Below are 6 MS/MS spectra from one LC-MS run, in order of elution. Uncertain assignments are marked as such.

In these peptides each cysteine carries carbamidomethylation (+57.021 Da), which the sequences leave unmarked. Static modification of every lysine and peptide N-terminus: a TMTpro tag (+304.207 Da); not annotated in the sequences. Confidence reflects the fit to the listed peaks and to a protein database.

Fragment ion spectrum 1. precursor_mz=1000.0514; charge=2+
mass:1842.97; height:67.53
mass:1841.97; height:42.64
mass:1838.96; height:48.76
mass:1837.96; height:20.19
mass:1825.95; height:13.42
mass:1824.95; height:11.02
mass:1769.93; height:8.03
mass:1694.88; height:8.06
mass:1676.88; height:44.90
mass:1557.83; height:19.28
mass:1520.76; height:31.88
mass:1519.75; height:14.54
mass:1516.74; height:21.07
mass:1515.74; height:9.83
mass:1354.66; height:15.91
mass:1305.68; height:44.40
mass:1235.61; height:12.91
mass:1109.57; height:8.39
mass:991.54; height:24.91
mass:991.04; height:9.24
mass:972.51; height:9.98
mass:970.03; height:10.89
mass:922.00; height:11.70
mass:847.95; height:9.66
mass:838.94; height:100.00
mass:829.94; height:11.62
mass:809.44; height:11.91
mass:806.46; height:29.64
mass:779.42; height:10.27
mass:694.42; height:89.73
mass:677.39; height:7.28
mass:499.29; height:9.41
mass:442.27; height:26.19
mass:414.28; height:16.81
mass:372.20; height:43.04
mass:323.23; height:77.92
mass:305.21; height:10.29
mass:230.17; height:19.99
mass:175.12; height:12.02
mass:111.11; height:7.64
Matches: no reliable match

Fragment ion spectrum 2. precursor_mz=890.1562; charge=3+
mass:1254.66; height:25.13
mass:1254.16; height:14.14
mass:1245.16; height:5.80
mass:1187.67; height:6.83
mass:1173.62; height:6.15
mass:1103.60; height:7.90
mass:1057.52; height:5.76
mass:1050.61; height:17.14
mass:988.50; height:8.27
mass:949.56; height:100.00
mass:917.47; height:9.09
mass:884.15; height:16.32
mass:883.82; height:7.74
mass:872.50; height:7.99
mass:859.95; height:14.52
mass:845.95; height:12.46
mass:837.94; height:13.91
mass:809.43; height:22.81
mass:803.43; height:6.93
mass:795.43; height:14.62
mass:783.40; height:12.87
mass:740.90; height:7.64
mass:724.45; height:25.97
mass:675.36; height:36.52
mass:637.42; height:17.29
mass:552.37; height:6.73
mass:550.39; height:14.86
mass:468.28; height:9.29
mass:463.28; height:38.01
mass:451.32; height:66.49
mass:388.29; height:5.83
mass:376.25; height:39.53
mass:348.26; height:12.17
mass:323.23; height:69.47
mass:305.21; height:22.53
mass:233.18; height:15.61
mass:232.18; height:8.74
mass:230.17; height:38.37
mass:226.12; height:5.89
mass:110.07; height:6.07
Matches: unassigned

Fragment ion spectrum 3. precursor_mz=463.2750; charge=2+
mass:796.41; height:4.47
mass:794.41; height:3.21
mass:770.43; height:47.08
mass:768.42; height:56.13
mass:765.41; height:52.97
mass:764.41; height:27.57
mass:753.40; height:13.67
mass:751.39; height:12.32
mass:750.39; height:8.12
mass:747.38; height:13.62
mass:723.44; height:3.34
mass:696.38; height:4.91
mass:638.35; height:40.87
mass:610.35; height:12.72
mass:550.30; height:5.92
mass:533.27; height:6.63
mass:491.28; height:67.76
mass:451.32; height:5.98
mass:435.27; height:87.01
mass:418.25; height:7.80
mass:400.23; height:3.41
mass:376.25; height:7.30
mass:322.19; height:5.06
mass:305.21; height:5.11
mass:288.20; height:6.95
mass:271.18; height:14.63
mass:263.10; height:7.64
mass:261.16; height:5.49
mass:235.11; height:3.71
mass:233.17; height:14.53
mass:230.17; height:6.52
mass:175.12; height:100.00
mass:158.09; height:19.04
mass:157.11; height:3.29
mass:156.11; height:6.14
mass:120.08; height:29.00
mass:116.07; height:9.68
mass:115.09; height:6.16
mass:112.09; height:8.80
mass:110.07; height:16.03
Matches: unknown

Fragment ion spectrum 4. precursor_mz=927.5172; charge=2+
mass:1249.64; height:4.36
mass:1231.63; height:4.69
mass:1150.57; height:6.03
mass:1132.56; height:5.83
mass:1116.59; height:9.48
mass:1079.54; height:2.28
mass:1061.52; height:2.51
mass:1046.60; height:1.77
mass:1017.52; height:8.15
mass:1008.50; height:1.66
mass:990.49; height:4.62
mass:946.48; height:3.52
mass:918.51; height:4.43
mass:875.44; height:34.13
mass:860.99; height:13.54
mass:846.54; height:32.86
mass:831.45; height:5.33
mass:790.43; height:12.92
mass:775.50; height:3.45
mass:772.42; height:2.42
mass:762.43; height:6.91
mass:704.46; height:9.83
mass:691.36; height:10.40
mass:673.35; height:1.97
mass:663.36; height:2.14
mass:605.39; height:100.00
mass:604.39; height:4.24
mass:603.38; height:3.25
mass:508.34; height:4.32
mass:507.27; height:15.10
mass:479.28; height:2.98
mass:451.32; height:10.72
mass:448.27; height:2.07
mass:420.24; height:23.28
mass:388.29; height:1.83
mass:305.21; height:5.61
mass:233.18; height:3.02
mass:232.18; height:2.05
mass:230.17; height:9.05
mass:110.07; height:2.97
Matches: no confident match

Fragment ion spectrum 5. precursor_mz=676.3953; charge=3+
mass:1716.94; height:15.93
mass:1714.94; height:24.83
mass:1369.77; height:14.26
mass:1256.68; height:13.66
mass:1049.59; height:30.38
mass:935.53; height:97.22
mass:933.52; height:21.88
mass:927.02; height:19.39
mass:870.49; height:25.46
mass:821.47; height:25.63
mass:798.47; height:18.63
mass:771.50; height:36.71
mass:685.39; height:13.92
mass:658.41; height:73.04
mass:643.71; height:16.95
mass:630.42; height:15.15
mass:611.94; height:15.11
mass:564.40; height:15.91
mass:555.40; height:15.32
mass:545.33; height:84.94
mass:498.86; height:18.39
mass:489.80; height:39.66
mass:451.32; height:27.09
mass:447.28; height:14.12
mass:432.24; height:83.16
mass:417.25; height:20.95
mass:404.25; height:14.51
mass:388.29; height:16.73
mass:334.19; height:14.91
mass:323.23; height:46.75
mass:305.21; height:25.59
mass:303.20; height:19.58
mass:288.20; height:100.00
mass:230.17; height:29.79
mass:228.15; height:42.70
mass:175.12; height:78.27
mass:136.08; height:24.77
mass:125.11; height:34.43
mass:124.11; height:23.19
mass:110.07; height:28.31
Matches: none found

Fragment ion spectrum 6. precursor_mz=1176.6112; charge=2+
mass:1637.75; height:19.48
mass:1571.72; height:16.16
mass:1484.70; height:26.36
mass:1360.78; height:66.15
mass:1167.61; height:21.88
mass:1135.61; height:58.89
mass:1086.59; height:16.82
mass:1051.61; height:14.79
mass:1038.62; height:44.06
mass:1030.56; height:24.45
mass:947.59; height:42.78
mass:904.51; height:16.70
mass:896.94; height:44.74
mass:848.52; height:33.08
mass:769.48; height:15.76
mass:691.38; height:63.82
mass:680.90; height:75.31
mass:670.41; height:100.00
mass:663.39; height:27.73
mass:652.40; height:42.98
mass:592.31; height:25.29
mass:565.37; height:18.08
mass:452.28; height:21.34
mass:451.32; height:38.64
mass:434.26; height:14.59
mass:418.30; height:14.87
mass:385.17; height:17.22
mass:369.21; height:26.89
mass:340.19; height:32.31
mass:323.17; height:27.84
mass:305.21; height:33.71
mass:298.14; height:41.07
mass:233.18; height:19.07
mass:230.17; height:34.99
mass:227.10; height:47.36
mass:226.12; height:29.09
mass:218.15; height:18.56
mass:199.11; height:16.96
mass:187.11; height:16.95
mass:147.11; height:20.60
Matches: unidentified

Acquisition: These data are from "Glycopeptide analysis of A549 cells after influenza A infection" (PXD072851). Conditions of this sample: organism: Homo sapiens; influenza A virus; strain: A549; material: cells; fraction: F14. Protease used: trypsin. Fragmentation method: HCD.